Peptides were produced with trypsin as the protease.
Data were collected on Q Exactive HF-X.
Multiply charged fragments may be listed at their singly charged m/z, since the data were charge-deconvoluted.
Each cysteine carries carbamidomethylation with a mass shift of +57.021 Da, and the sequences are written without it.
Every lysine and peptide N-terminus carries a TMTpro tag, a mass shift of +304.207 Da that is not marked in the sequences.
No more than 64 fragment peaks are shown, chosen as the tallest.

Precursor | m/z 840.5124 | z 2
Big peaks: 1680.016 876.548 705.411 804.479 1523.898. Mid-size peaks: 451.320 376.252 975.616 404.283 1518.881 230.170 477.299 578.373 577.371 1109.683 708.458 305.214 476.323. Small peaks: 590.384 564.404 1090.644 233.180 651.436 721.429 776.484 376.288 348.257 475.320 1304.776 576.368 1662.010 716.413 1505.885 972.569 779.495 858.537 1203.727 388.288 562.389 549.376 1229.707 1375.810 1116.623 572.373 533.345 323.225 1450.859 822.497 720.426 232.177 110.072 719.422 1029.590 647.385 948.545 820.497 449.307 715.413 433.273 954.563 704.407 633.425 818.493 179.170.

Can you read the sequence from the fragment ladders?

Precursor: m/z 840.5124; charge: 2+; neutral mass: 1679.010 Da.

Stepping through the y ions from the C-terminus, beginning from water plus a proton (19.018):
y1 451.320: +432.302 = K(+304.21)
y2 564.404: +113.084 = L/I
y3 651.436: +87.032 = S
y4 708.458: +57.022 = G
y5 779.495: +71.037 = A
y6 876.548: +97.053 = P
y7 975.616: +99.068 = V
y8 1090.644: +115.028 = D
y9 1203.727: +113.083 = L/I
y10 1304.776: +101.049 = T
Step from the final y ion to the whole peptide (MH+): 375.24 = A with the terminal +304.21

Reading the b ions from the N-terminus, with a proton (1.007) as the start:
b1 376.252: +375.245 = A with the terminal +304.21
b2 477.299: +101.047 = T
b3 590.384: +113.085 = L/I
b4 705.411: +115.027 = D
b5 804.479: +99.068 = V
b7 972.569: +168.090 = possibly A + P (order not shown)
b8 1029.590: +57.021 = G
b9 1116.623: +87.033 = S
b10 1229.707: +113.084 = L/I
From the final b ion to the whole peptide (MH+ minus water): 432.30 = K(+304.21)

The peptide assignment is ATIDVPAGSLK, for which the calculated mass is 1679.011 Da. Telling L from I takes more than these masses.

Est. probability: 0.99
Identified fragments: precursor (1680.016), y6 (876.548), b4 (705.411), b5 (804.479), y1 (451.320), b1 (376.252), y7 (975.616), b2 (477.299), y4 (708.458), cleaved tag (305.214), b3 (590.384), y2 (564.404), y8 (1090.644), y3 (651.436), a5 (776.484), a1 (348.257), y10 (1304.776), b7 (972.569), y5 (779.495), y6-H2O (858.537), y9 (1203.727), a3 (562.389), b10 (1229.707), b9 (1116.623), b3-H2O (572.373), b8 (1029.590), a2 (449.307), b7-H2O (954.563), y3-H2O (633.425)